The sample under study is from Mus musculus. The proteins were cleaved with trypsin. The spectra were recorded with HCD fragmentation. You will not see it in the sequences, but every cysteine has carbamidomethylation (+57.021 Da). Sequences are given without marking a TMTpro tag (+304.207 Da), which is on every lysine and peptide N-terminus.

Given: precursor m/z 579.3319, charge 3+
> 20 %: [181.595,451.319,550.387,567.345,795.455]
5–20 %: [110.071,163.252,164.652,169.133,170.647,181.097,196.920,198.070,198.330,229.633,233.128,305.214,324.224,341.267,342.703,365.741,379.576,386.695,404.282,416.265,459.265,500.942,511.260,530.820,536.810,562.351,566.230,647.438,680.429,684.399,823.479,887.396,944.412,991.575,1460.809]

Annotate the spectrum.
- 305.214: intact tag
- 324.224: y3++
- 365.741: y4-H3PO4++
- 404.282: b1
- 451.319: y1
- 550.387: y2
- 567.345: b2
- 647.438: y3
- 680.429: b3
- 795.455: b4
- 991.575: b6-H3PO4

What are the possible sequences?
{"VYLDLT[+79.9663]PVK": "99%"}

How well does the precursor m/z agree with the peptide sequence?
Theory gives m/z 579.3345; the error is then -4.6 ppm.

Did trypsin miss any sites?
None present.